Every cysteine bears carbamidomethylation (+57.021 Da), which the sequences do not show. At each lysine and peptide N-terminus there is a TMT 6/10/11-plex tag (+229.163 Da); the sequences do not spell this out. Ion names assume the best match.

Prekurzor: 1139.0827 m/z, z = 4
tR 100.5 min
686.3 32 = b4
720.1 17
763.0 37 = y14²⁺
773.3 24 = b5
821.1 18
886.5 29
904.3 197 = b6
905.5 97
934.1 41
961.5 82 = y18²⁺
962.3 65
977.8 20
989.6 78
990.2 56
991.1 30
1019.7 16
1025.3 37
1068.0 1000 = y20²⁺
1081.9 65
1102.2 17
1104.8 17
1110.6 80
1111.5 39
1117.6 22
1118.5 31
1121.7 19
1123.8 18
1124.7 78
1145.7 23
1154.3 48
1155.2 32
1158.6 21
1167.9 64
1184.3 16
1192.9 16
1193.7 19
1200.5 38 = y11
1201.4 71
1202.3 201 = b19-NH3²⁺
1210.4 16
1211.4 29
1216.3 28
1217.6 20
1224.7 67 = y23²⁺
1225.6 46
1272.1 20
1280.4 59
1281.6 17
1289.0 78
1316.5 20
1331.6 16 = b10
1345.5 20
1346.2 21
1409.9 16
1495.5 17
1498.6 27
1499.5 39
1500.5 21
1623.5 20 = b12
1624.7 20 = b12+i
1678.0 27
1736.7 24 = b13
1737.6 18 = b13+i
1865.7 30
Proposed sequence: ITELSMPSDQYELQLQNSIPDPQGDPARPVAILTQDTSR
Estimated confidence: 90%
PTMs: only the fixed ones | Theoretical neutral mass: 4552.2958 Da | Error: +1.3 ppm | Explained intensity: 50% | Backbone bonds with an ion: 11 of 38

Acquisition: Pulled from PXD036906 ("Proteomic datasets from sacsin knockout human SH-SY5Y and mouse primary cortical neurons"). Species sampled: Mus musculus. The peptides come from proteins digested with trypsin. Peptide fragmentation: CID. Low-resolution MS/MS; allow 0.5 m/z on fragment masses.